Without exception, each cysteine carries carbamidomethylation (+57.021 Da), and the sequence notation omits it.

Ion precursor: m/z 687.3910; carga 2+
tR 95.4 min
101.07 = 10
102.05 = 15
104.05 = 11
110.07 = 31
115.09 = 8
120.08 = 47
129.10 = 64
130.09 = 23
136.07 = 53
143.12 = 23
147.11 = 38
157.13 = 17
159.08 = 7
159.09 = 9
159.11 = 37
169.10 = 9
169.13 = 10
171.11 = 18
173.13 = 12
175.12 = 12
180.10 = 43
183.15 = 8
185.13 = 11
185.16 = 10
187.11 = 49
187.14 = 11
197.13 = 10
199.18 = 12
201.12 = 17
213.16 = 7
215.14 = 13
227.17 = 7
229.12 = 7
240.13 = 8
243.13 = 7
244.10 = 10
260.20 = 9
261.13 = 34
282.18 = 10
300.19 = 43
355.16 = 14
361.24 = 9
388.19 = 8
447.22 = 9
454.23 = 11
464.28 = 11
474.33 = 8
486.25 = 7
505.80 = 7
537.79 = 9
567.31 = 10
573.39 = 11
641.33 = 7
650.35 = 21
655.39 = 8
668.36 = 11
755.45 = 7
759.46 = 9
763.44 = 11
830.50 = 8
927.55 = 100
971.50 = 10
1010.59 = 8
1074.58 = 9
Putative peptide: SVIM[Oxidation]PAADVLTIK - 0.99
Modified residues: oxidation on M4; Formula: C61H108N14O19S; Calculated monoisotopic mass: 1372.7636 Da; Mass error: +2.8 ppm; Intensity explained: 48%; Backbone bonds with an ion: 8 of 12; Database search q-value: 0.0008; Precursor neutral mass: 1372.767 Da
Annotation:
104.05  imm(M)
129.10  y1-H2O
130.09  y1-NH3
147.11  y1
159.11  a2
169.10  b2-H2O
187.11  b2
240.13  int(PAA)
260.20  y2
282.18  b3-H2O
300.19  b3
355.16  int(PAAD)
361.24  y3
447.22  b4
454.23  int(PAADV)
464.28  y9++
474.33  y4
505.80  y10-CH4SO++
537.79  y10++
567.31  int(PAADVL)
573.39  y5
655.39  parent-CH4SO++
927.55  y9
1010.59  y10-CH4SO
1074.58  y10

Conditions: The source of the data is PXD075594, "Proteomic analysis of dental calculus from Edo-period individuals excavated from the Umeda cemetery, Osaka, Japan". Palaeoproteomic analysis of dental calculus from premodern commoners buried in an urban cemetery, used to identify dietary proteins and assess the accessibility of food items. Calculus from each individual was extracted separately, and EDTA and pellet fractions were analysed by LC-MS/MS alongside bone collagen stable isotope analysis. Experimental condition: organism: Homo sapiens; material: dental calculus (archaeological). Enzyme used for proteolysis: trypsin. Fragmentation by HCD; spectra measured on Q Exactive Plus.